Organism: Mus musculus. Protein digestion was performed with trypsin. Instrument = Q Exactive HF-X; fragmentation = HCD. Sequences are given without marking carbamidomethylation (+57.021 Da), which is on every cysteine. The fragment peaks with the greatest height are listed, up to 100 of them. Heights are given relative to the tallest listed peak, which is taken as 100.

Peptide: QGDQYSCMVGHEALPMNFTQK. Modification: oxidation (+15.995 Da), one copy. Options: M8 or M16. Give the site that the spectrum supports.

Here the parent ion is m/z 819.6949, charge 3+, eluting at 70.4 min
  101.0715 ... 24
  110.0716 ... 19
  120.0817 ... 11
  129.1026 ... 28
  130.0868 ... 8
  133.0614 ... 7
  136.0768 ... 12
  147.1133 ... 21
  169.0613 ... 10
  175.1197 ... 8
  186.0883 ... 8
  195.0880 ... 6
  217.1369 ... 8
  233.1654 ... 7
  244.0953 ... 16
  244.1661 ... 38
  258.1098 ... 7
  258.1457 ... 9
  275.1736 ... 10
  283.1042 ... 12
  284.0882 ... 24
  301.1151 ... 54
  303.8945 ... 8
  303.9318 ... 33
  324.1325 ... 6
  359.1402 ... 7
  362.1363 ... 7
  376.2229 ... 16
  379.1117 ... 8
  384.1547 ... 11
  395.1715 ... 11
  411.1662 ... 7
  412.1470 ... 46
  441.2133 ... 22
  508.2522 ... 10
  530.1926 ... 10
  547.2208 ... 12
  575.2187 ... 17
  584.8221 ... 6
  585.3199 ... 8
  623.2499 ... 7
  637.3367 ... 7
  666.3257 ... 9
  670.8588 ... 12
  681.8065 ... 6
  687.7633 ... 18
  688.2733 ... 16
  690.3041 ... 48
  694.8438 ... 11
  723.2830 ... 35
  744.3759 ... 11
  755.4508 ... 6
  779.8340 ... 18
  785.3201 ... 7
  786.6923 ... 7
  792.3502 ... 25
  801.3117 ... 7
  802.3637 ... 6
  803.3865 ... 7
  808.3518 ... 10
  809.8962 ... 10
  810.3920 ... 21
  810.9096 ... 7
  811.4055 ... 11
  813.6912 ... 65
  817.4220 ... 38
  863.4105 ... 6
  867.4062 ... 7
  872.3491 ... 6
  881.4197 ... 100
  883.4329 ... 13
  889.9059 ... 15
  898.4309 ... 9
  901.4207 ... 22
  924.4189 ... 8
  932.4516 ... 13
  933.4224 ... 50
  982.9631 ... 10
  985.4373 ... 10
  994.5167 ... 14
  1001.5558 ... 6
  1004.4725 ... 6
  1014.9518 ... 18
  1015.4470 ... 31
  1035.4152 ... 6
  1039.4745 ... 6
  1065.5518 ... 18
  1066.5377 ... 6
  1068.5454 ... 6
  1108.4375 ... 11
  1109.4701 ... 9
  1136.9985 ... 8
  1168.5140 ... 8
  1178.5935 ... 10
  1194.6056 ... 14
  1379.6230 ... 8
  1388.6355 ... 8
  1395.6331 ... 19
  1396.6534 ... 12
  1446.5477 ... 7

It sits on M16: QGDQYSCMVGHEALPM[+15.9949]NFTQK. Placement on M16 fits y7²⁺ at 441.2133, y7 at 881.4197 and y9 at 1065.5518; placement on M8 does not.

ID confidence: 0.99
Ions assigned: a1 at 101.07, immonium H at 110.07, immonium F at 120.08, y1-H2O at 129.10, y1-NH3 at 130.09, immonium Y at 136.08, y1 at 147.11, b2-NH3 at 169.06, b2 at 186.09, internal GH at 195.09, internal DQ at 244.10, y2-NH3 at 258.15, y2 at 275.17, b3-H2O at 283.10, b3-NH3 at 284.09, b3 at 301.12, internal GHE at 324.13, internal PM[+15.9949]N at 359.14, y3 at 376.22, internal SCM at 379.11, internal GHEA at 395.17, b4-H2O at 411.17, b4-NH3 at 412.15, y7²⁺ at 441.21, b5-NH3 at 575.22, b11-H2O²⁺ at 623.25, y5 at 637.34, y11²⁺ at 666.33, b12-H2O²⁺ at 687.76, y12²⁺ at 694.84, b13-H2O²⁺ at 723.28, y13²⁺ at 744.38, b14-H2O²⁺ at 779.83, y14²⁺ at 809.90, prec-H2O³⁺ at 813.69, y7-CH4SO at 817.42, y7-H2O at 863.41, y7 at 881.42, y15²⁺ at 889.91, y16-CH4SO²⁺ at 901.42, y16-H2O²⁺ at 924.42, y16²⁺ at 933.42, y17-CH4SO²⁺ at 982.96, y8 at 994.52, y17²⁺ at 1014.95, y17²⁺+i at 1015.45, y9 at 1065.55, b10-H2O at 1108.44, y10 at 1194.61, y12 at 1388.64, b13-NH3 at 1446.55